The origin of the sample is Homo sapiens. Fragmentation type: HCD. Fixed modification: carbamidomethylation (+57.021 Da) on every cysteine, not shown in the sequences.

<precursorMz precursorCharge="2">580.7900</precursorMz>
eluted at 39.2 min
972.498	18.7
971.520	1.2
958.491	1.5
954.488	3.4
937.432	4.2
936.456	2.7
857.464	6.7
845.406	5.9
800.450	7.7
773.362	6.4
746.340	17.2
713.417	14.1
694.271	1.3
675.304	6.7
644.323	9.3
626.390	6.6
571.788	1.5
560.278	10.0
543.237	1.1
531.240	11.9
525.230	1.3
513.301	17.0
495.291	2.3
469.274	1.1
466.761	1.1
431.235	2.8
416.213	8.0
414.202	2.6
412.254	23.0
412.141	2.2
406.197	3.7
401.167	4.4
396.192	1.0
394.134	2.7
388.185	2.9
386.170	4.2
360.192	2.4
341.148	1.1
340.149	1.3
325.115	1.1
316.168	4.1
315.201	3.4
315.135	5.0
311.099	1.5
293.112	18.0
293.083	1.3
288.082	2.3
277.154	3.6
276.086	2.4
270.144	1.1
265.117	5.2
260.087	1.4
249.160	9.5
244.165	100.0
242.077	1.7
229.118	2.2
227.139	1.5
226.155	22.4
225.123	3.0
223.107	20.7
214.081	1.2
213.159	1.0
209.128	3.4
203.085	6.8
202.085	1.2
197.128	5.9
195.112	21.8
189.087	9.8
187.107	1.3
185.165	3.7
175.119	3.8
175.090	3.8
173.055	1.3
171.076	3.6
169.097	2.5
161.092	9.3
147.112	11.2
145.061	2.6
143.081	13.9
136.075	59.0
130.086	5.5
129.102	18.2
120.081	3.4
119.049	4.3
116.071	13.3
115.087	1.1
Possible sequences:
1. STN(deam)GSSITPAPK [99%]
Modifications: deamidation on N3
Formula: C48H81N13O20
Error: -5.7 ppm
Protein match: AT-rich interactive domain-containing protein 3A (ARID3A, Q99856)
Observed mass: 1159.565 Da
Order not shown by the fragments: S1-T2
Ion assignments:
- y1-H2O+, 129.10
- y1-NH3+, 130.09
- y1+, 147.11
- a2+, 161.09
- b2-H2O+, 171.08
- b2+, 189.09
- y2-H2O+, 226.16
- y2-NH3+, 227.14
- int N(deam)GS-H2O, 242.08
- y2+, 244.17
- int N(deam)GS, 260.09
- int TPA, 270.14
- y3+, 315.20
- y4+, 412.25
- y5-H2O+, 495.29
- y5+, 513.30
- precursor-H2O++, 571.79
- y6+, 626.39
- y7+, 713.42
- y8+, 800.45
- y9+, 857.46
- y10-H2O+, 954.49
- y10+, 972.50